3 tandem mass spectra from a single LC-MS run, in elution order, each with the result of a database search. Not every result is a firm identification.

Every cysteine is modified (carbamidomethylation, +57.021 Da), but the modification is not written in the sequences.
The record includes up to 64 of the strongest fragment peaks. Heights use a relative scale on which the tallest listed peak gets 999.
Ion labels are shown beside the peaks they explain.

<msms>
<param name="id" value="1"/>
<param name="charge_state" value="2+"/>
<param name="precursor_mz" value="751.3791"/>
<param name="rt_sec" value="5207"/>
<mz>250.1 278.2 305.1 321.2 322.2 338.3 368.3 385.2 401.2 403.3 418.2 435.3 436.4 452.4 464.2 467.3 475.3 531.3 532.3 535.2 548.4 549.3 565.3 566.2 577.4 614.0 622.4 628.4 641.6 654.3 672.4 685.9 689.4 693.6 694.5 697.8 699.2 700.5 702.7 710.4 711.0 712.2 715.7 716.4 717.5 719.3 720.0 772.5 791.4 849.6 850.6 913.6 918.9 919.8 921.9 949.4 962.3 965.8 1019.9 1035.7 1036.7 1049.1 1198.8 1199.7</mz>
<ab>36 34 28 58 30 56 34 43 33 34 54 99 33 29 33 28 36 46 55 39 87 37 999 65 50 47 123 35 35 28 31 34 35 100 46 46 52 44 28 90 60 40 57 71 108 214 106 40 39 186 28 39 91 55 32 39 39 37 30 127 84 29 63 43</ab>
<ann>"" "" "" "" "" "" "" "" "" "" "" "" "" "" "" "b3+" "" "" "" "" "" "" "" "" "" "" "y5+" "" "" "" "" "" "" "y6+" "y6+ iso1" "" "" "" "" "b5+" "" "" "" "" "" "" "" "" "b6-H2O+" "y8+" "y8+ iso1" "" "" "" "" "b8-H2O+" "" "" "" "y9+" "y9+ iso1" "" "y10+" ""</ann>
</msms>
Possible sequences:
1. (+27.99)-M(+15.99)KYWGVASFLQK	fairly confident

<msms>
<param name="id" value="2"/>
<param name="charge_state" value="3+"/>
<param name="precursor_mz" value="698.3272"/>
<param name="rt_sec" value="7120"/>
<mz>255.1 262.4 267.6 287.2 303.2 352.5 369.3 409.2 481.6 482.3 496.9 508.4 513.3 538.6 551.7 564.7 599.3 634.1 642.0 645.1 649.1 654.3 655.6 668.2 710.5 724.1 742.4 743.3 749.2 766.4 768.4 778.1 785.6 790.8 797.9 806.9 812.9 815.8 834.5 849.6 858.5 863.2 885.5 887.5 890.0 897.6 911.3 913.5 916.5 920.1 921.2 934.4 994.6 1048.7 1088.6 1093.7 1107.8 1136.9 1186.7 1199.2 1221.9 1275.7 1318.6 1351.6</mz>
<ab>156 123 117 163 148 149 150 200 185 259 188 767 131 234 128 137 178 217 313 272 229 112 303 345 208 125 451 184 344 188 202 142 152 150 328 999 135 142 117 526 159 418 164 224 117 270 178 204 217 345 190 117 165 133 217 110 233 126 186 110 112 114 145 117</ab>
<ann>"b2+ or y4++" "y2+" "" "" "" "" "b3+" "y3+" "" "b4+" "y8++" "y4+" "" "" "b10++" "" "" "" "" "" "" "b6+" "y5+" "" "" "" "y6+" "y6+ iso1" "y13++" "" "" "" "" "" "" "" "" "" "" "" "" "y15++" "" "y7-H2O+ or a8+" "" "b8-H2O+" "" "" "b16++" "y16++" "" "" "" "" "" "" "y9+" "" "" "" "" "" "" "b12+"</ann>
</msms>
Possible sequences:
1. (+27.99)-LLNLDGTCADSYSFVFSR	fairly confident

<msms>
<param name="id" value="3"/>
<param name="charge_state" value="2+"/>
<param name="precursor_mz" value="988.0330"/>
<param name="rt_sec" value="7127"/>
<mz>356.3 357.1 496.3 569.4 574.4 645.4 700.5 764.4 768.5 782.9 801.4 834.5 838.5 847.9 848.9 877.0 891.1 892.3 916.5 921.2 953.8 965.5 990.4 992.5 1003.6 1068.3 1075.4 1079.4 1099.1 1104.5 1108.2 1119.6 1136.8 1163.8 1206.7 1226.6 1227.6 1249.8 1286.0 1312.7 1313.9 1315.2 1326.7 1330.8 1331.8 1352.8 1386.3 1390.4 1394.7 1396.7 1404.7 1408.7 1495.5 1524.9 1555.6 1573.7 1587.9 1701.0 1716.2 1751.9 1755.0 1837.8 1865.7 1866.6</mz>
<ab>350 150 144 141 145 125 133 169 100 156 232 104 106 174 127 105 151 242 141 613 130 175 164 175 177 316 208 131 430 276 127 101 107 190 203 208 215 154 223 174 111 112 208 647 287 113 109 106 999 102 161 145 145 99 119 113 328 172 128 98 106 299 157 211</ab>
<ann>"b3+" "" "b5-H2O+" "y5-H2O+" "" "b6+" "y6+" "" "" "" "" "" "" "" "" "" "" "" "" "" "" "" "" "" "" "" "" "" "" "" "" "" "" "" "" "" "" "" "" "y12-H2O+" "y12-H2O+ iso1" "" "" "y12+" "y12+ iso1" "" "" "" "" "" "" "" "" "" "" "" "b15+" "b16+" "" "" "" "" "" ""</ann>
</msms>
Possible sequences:
1. (+27.99)-TILGTMPAFEVSLQALQK	tentative

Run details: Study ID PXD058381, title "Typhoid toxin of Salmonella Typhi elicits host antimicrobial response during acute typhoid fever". Taxon: Homo sapiens. Plasma proteomics of human participants challenged with wild-type toxigenic or toxin-negative Salmonella Typhi, compared with uninfected baseline samples. The study asks which host proteins are released in response to typhoid toxin during bacteraemia. The sample: material: blood plasma, immunodepleted of 14 abundant proteins. The proteins underwent trypsin digestion. Data were collected with CID fragmentation on LTQ Orbitrap Elite. Low-resolution MS/MS; allow 0.5 m/z on fragment masses.